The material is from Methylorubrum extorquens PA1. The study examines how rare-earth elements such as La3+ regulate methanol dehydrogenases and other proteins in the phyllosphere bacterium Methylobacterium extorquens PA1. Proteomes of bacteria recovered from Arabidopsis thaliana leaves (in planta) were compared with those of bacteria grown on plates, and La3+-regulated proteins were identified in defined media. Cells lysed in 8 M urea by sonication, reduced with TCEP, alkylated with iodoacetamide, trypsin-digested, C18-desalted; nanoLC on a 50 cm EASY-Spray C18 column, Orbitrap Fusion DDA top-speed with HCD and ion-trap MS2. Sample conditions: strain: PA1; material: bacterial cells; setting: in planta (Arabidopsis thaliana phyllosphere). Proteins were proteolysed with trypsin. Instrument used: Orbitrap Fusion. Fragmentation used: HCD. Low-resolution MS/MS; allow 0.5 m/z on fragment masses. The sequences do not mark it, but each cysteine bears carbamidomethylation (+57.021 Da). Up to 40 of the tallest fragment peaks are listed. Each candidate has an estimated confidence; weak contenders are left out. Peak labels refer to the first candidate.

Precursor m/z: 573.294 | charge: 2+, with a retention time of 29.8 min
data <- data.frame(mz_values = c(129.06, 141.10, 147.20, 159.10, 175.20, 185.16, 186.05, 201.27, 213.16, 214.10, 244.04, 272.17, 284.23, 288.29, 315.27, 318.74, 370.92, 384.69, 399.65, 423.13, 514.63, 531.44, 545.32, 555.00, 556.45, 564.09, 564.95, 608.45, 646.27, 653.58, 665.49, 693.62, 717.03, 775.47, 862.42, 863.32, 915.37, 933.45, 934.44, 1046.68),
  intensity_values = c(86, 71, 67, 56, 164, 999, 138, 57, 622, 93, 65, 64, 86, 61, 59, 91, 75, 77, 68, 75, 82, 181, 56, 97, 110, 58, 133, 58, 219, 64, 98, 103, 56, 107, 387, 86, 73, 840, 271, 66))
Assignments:
185.16 → a_2
933.45 → y_8
213.16 → b_2
862.42 → y_7
934.44 → y_8 iso1
646.27 → y_5
531.44 → y_4
175.20 → y_1
775.47 → y_6
863.32 → y_7 iso1
284.23 → b_3
915.37 → y_8-18
1046.68 → y_9
272.17 → y_2-18
Match: VLASEDQIDR (99%)
Modified residues: none; Formula: C47H80N14O19; Calculated mass: 1144.5724 Da; Protein: Uncharacterized protein (BK022_17705, A0A1S1P3K1); Protein positions: 33-42; Protein's organism: Methylorubrum extorquens; Residues the ladder does not order: Q7-D9